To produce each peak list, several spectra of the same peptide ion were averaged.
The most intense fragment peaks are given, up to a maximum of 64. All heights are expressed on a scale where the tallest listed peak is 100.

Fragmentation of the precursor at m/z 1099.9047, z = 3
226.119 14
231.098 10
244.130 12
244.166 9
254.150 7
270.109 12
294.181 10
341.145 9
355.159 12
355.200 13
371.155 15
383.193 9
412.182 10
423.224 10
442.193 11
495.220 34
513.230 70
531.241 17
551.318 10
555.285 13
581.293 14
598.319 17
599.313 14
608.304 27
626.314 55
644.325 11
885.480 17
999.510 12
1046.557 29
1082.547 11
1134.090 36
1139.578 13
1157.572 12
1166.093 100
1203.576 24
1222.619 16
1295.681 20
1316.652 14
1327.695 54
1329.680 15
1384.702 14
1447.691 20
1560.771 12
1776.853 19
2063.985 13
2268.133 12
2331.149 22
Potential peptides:
1. AATEGTIPLIPGISTVSELMLGM[Oxidation]DYGLKEFK (prob. 99%)
Mods: oxidation on M23; Calculated monoisotopic mass: 3296.6924 Da; Intensity explained: 70%; Bonds covered: 15 of 30; Source protein: KHG/KDPG aldolase (eda, P0A955); Organism: Escherichia coli; Residues whose order the peaks leave open: A1-T3, E4-T6, P8-L9, P11-I13, S14-V16, S17-E18, G22-M23, D24-L27, F30-K31
Assigned peaks:
- 226.119: b3-18
- 231.098: internal TE
- 244.130: b3
- 294.181: y2
- 355.159: b4-18
- 355.200: internal PGIS
- 412.182: b5-18
- 423.224: y3
- 513.230: b6-18
- 531.241: b6
- 551.318: y4
- 626.314: b7-18
- 644.325: b7
- 999.510: y8
- 1082.547: y9-64
- 1134.090: y21-64^2
- 1139.578: y10-64
- 1157.572: y21-17^2
- 1166.093: y21^2
- 1203.576: y10
- 1222.619: y22^2
- 1295.681: y24-64^2
- 1316.652: y11
- 1327.695: y24^2
- 1447.691: y12
- 1560.771: y13
- 1776.853: y15
- 2063.985: y18
- 2331.149: y21

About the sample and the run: The analysed material came from Escherichia coli. Spectra were acquired by HCD fragmentation.